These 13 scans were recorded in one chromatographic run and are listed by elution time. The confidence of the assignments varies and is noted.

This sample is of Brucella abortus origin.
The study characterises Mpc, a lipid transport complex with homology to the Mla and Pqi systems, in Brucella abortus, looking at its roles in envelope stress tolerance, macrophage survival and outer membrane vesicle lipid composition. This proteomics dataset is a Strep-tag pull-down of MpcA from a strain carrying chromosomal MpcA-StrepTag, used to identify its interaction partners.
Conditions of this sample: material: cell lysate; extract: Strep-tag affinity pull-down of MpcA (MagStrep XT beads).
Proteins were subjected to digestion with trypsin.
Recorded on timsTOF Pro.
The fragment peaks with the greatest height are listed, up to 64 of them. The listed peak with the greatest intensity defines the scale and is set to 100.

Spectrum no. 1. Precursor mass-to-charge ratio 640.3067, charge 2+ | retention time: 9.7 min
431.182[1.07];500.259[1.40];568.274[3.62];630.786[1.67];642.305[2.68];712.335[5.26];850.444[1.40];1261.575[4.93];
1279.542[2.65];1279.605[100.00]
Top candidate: RGGSAAPDTYER [60%]
Peak identities: 568.27 y4, 500.26 b6, 712.34 b8, 1279.61 precursor

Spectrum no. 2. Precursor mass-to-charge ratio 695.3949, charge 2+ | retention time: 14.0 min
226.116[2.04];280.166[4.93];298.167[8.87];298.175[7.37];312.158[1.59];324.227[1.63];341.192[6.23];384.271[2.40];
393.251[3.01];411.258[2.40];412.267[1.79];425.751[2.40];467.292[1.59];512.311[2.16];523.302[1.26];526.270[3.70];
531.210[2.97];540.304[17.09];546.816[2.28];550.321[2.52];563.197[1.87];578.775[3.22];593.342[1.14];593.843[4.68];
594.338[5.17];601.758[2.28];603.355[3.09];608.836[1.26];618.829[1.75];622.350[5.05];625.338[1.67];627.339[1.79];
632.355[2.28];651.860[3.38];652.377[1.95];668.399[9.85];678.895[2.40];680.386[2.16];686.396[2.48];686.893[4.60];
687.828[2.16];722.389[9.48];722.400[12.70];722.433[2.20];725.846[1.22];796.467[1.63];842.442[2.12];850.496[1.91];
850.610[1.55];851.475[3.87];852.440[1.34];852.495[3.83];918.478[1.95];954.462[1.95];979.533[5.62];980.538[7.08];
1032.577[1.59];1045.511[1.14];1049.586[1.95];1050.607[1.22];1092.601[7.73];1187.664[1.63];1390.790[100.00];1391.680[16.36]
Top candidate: SPLLEKPVGQHGK [99%]
Peak identities: 341.19 y3, 526.27 y5, 625.34 y6, 722.39 y7, 850.50 y8, 425.75 y8^2, 979.53 y9, 1092.60 y10, 546.82 y10^2, 603.36 y11^2, 298.18 b3, 411.26 b4, 540.30 b5, 668.40 b6, 1049.59 b10, 593.84 b11^2, 622.35 b12^2, 594.34 y11-18^2, 280.17 b3-18, 393.25 b4-18, 1032.58 b10-17, 512.31 a5, 686.40 precursor-18^2, 686.89 precursor-17^2, 324.23 internal-PLL

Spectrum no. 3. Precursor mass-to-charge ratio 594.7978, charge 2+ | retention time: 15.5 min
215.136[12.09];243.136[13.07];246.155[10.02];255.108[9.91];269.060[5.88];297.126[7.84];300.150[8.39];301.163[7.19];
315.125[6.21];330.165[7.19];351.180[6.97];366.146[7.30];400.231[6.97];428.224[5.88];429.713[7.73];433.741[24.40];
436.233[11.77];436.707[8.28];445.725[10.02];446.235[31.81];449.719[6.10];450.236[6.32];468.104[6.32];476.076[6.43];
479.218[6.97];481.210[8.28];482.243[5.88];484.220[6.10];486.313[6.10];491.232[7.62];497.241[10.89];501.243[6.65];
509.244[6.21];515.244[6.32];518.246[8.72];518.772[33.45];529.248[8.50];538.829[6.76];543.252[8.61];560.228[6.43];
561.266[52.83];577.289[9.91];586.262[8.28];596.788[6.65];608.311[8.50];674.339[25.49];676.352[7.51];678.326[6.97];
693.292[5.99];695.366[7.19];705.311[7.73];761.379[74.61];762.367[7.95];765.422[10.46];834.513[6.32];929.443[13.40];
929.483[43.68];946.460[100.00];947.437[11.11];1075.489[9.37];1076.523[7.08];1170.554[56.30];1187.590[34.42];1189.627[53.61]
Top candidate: IEGQSIDEAAR [99%]
Peak identities: 246.16 y2, 446.24 y4, 561.27 y5, 674.34 y6, 761.38 y7, 946.46 y9, 1075.49 y10, 243.14 b2, 300.15 b3, 515.24 b5, 428.22 y4-18, 543.25 y5-18, 436.71 y8-17^2, 929.44 y9-17, 529.25 y10-18^2, 497.24 b5-18, 215.14 a2

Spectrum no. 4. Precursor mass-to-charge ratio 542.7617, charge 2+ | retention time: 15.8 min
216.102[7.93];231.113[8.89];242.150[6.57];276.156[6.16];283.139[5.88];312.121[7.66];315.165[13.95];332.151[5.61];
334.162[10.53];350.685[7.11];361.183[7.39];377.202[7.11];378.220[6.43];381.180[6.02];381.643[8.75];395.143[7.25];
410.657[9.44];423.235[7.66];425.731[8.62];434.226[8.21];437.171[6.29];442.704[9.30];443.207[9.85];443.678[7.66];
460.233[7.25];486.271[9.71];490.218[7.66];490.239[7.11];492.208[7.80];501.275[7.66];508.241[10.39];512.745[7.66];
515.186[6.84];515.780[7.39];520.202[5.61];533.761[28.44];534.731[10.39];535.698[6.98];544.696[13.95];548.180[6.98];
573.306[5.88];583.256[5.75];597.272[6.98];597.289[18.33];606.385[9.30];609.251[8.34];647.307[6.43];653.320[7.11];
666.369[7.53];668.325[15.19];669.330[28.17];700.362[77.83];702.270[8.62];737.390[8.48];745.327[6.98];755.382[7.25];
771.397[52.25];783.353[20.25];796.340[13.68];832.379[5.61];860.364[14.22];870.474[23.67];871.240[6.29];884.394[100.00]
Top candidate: SITDAYGTEK [99%]
Peak identities: 276.16 y2, 377.20 y3, 434.23 y4, 597.29 y5, 668.33 y6, 783.35 y7, 884.39 y8, 442.70 y8^2, 490.24 y9-18^2, 533.76 precursor-18^2, 443.21 y8^2 13C

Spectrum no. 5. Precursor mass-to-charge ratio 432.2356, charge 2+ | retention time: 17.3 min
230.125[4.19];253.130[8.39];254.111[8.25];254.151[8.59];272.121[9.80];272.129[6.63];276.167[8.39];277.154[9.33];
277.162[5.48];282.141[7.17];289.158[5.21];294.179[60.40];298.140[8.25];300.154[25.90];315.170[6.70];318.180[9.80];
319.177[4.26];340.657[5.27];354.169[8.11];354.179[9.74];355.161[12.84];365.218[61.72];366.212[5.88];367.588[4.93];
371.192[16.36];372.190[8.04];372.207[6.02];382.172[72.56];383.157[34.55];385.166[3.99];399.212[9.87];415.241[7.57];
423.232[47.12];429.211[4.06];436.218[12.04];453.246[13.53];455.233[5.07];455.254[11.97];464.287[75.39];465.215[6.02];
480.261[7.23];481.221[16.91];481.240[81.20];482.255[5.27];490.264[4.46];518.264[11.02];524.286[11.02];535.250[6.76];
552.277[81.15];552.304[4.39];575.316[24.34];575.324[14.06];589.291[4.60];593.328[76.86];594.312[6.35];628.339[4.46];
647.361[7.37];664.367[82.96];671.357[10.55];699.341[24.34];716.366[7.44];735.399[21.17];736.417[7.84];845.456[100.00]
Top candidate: QAAEVAFK [99%]
Peak identities: 294.18 y2, 365.22 y3, 464.29 y4, 593.33 y5, 664.37 y6, 735.40 y7, 277.15 y2-17, 575.32 y5-18, 253.13 b3-18, 254.11 b3-17, 382.17 b4-18, 383.16 b4-17, 481.24 b5-18, 552.28 b6-18, 699.34 b7-18, 423.23 precursor-18^2, 300.15 internal-AEV, 318.18 internal-VAF, 371.19 internal-AAEV

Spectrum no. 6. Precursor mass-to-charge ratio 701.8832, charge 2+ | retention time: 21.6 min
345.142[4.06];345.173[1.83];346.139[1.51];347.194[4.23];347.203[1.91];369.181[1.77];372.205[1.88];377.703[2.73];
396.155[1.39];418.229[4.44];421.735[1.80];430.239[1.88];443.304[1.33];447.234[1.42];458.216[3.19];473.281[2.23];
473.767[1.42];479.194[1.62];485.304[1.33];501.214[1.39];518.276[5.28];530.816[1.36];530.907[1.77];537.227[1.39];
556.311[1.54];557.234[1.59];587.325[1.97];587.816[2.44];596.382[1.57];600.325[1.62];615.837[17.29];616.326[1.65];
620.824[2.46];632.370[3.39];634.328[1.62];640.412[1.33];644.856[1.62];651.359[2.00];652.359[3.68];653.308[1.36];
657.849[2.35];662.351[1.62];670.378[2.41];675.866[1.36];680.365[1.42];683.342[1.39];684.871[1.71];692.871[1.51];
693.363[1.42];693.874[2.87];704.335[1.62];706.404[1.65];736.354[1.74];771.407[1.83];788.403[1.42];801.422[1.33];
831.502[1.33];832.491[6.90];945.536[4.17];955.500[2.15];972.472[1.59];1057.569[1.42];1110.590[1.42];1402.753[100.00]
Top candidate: TAGDINKAITAAEK [99%]
Peak identities: 347.19 y3, 418.23 y4, 632.37 y6, 831.50 y8, 945.54 y9, 587.33 y11^2, 615.84 y12^2, 651.36 y13^2, 345.14 b4, 458.22 b5, 771.41 b8, 683.34 b7-17, 1110.59 b12-17, 692.87 precursor-18^2, 693.36 precursor-17^2, 1402.75 precursor

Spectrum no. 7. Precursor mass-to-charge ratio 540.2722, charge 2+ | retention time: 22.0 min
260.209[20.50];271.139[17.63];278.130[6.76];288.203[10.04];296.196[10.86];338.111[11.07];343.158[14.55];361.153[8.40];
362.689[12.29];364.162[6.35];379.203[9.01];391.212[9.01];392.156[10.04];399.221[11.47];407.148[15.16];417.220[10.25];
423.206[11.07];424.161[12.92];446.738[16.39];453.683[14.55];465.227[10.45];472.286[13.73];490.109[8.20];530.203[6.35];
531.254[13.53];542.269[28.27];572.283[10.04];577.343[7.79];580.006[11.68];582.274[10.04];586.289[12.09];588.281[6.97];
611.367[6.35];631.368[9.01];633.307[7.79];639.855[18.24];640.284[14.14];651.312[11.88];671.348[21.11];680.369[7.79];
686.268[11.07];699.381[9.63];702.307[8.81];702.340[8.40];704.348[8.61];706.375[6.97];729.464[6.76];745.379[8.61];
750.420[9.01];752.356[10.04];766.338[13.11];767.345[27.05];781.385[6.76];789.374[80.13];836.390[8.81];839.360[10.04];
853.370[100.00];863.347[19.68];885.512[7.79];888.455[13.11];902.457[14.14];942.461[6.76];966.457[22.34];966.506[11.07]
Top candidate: IISDDLTM[+15.9949]R [99%]
Peak identities: 423.21 y3, 651.31 y5, 766.34 y6, 853.37 y7, 966.46 y8, 472.29 y4-64, 633.31 y5-18, 702.34 y6-64, 789.37 y7-64, 902.46 y8-64, 296.20 b3-18

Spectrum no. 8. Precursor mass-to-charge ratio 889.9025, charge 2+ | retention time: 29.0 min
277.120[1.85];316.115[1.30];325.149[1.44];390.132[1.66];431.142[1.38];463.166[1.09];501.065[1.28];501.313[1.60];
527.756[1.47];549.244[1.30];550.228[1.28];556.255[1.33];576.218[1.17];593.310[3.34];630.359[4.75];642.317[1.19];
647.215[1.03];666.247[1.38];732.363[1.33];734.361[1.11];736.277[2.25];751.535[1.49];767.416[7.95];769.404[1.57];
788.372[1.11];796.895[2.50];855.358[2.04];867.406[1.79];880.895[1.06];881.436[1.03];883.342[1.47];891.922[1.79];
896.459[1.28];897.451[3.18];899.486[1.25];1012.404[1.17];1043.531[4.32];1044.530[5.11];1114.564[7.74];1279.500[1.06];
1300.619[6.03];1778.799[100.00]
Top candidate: GEEYDAAFEHENVIR [99%]
Peak identities: 501.31 y4, 630.36 y5, 767.42 y6, 896.46 y7, 1043.53 y8, 1114.56 y9, 593.31 y10^2, 1300.62 y11, 732.36 y12^2, 316.12 b3, 736.28 b7, 883.34 b8, 1012.40 b9, 642.32 y11-17^2, 788.37 y13-17^2, 855.36 a8, 880.90 precursor-18^2, 1778.80 precursor, 1044.53 y8 13C

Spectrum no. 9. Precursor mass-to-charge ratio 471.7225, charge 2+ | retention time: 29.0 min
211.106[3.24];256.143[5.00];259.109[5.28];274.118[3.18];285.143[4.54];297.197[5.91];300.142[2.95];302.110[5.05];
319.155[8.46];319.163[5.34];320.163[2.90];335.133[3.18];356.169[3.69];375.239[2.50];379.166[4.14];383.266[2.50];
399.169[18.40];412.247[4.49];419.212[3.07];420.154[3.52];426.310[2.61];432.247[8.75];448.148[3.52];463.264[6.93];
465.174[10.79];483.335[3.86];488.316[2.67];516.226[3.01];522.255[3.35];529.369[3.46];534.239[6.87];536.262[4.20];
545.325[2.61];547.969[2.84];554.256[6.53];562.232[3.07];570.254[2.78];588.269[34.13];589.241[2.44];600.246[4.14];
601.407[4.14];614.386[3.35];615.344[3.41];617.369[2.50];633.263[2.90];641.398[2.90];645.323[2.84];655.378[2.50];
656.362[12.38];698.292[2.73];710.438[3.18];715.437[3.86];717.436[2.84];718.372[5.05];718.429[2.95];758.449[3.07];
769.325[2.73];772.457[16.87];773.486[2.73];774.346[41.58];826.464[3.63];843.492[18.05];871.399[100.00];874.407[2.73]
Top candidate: APWDYYK [98%]
Peak identities: 588.27 y4, 774.35 y5, 871.40 y6, 633.26 b5, 570.25 y4-18, 379.17 y5-17^2, 399.17 internal-PWD, 465.17 internal-WDY, 562.23 internal-PWDY
Another precursor seems to contribute: VAVQLLGDK/2 at m/z 471.78, with 319.16 y3, 432.25 y4, 772.46 y7, 843.49 y8

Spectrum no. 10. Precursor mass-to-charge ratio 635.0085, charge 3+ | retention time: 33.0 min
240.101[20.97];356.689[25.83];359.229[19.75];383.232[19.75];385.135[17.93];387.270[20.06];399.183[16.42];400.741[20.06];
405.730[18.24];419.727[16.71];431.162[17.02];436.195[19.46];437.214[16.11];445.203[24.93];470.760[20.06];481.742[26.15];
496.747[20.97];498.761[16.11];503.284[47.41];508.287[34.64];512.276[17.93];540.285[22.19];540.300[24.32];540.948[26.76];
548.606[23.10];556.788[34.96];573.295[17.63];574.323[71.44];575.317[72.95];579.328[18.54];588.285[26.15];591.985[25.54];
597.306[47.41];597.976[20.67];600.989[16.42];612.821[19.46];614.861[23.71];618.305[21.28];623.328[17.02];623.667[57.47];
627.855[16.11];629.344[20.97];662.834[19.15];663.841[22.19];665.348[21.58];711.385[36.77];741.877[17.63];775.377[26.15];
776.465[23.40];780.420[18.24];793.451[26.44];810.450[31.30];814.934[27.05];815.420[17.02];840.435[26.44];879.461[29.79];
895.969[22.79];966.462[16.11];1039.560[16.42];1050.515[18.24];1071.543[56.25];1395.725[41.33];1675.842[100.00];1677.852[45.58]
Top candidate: IIGHSATLNDAVHALDGAK [99%]
Peak identities: 503.28 y5, 574.32 y6, 711.39 y7, 810.45 y8, 405.73 y8^2, 498.76 y10^2, 662.83 y13^2, 1395.73 y14, 741.88 y15^2, 508.29 b5, 579.33 b6, 793.45 b8, 665.35 b13^2, 814.93 b16^2, 437.21 internal-HALD

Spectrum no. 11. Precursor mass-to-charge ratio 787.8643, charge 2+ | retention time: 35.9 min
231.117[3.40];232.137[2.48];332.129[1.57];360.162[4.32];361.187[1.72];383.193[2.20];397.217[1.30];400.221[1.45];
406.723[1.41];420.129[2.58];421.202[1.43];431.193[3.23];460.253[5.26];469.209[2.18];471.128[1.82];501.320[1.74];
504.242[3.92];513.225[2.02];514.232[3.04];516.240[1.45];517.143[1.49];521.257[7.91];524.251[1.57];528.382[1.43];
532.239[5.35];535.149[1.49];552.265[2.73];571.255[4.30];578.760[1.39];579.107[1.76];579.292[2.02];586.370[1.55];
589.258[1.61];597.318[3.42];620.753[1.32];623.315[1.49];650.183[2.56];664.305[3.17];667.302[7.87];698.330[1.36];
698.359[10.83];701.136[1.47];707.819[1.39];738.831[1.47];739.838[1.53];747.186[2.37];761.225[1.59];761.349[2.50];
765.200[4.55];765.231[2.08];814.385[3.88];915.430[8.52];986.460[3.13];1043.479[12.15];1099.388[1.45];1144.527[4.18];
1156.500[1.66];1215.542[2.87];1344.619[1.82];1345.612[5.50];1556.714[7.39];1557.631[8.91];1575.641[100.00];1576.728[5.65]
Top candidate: VMEATGATFDEFTR [99%]
Peak identities: 667.30 y5, 814.39 y6, 915.43 y7, 986.46 y8, 1043.48 y9, 1144.53 y10, 1215.54 y11, 1344.62 y12, 231.12 b2, 360.16 b3, 431.19 b4, 532.24 b5, 589.26 b6, 761.35 b8, 664.31 y12-17^2, 514.23 b5-18, 571.26 b6-18, 332.13 internal-MEA

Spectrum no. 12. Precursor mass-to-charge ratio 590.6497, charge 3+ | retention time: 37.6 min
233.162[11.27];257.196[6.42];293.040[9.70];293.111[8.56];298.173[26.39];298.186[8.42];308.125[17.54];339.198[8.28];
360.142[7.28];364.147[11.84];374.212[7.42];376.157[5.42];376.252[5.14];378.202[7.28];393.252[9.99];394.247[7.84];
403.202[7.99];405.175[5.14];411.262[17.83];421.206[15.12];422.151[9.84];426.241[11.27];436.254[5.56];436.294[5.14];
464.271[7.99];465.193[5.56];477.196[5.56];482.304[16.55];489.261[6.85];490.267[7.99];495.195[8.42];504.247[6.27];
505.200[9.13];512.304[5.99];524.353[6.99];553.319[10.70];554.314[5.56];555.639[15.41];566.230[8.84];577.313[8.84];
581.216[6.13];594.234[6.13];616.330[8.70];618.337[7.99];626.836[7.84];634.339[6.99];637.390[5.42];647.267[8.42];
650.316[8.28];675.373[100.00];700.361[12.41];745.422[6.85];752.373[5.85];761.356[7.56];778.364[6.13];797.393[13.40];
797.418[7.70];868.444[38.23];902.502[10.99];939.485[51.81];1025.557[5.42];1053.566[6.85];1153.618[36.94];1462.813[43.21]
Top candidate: SGYLPVTLAAYEETKK [99%]
Peak identities: 376.25 y3, 634.34 y5, 797.39 y6, 868.44 y7, 939.49 y8, 1153.62 y10, 577.31 y10^2, 626.84 y11^2, 675.37 y12^2, 1462.81 y13, 308.13 b3, 421.21 b4, 902.50 b9, 257.20 y2-18, 616.33 y5-18, 618.34 y11-17^2, 403.20 b4-18, 700.36 b7-18, 360.14 internal-EET, 411.26 internal-LPVT

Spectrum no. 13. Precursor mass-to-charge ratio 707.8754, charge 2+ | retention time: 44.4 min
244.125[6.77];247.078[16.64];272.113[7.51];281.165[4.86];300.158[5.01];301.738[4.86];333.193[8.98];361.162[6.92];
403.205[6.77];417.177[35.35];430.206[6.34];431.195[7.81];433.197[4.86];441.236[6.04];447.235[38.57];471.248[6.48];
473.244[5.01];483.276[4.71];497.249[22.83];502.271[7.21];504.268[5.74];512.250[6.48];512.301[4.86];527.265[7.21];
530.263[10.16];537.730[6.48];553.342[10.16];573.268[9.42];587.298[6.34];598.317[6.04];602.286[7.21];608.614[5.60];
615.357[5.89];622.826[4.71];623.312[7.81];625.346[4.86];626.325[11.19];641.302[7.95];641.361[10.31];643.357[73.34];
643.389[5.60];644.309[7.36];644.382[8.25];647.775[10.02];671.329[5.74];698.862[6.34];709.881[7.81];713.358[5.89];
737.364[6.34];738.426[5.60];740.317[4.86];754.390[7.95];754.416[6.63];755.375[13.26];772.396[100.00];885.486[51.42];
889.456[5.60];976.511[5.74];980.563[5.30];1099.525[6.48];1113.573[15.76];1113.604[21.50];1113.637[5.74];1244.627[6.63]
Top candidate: AVMDLLEPVWNK [99%]
Peak identities: 447.24 y3, 885.49 y7, 1113.60 y9, 1244.63 y10, 622.83 y10^2, 417.18 b4, 530.26 b5, 643.36 b6, 772.40 b7, 244.13 y2-17, 430.21 y3-17, 626.33 y5-17, 755.38 y6-17, 980.56 y8-18, 512.25 b5-18, 625.35 b6-18, 754.39 b7-18, 502.27 a5, 615.36 a6, 698.86 precursor-18^2, 471.25 internal-DLLE, 473.24 internal-MDLL, 497.25 internal-PVWN